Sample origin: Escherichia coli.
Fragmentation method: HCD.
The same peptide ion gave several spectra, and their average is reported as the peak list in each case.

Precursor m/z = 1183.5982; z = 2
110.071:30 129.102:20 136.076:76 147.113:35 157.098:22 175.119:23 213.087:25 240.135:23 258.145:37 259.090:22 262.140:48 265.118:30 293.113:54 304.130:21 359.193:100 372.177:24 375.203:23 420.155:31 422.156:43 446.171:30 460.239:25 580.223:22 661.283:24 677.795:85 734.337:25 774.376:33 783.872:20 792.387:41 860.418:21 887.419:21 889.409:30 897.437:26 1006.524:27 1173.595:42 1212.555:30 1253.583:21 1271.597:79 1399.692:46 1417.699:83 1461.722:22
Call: VGTYEELIPQADLVINLTPDK plus a potassium ion in place of a proton (+37.956 Da), site not determined
Probability correct: 0.90
Annotation: a2 (129.102), immonium Y (136.076), y1 (147.113), b2 (157.098), b3-H2O (240.135), b3 (258.145), y2 (262.140), y3 (359.193), internal-EEL (372.177), internal-YEE (422.156), y4 (460.239), b6-H2O (661.283), b7-H2O (774.376), b7 (792.387), y13 (1461.722)